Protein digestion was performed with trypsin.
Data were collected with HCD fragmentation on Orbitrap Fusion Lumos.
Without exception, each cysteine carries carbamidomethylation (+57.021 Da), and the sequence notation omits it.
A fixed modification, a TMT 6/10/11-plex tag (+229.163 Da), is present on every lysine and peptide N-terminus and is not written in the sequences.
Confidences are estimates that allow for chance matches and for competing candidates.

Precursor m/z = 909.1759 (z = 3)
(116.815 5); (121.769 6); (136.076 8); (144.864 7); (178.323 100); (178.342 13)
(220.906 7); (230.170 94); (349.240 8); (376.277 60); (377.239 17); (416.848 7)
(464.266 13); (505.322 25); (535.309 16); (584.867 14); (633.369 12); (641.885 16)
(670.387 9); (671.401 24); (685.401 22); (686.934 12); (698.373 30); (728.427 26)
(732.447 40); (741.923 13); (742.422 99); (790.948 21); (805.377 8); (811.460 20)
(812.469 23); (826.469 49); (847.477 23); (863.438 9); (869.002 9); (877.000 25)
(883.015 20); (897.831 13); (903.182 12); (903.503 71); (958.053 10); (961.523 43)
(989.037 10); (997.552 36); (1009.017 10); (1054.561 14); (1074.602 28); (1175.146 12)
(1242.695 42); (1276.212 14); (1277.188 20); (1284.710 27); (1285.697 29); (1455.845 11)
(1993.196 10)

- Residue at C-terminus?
  Lysine, i.e. K.

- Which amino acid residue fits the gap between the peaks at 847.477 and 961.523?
  A residue mass of 114.043, that of asparagine (N), matches the observed gap of 114.046.

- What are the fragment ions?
  376.28	y1 +K
505.32	y2 +E
732.45	y4 +NL
847.48	y5 +D
961.52	y6 +N
1074.60	y7 +L
1242.70	y9 +PA
958.05	y13^2+
1175.15	y17^2+
377.24	b1 +F
464.27	b2 +S
535.31	b3 +A
698.37	b4 +Y
811.46	b5 +I
584.87	b6^2+ +K
641.89	b7^2+ +N
685.40	b8^2+ +S
742.42	b9^2+ +N
790.95	b10^2+ +P
826.47	b11^2+ +A
883.02	b12^2+ +L
997.55	b14^2+ +ND
1054.56	b15^2+ +N
633.37	b7-NH3^2+
989.04	b14-NH3^2+
349.24	a1
903.18	precursor-H2O^3+
903.50	precursor-NH3^3+
136.08	Y immonium
230.17	tag ion

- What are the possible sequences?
  - FSAYIKNSNPALNDNLEK (confidence 0.99)

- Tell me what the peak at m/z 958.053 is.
  The annotation at m/z 958.053 is y13^2+, which stands for the last 13 residues (KNSNPALNDNLEK), charge 2+.

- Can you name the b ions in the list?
  b1, b2, b3, b4, b5, b6, b7, b8, b9, b10, b11, b12, b14 and b15.

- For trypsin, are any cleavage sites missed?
  1 missed, following K6.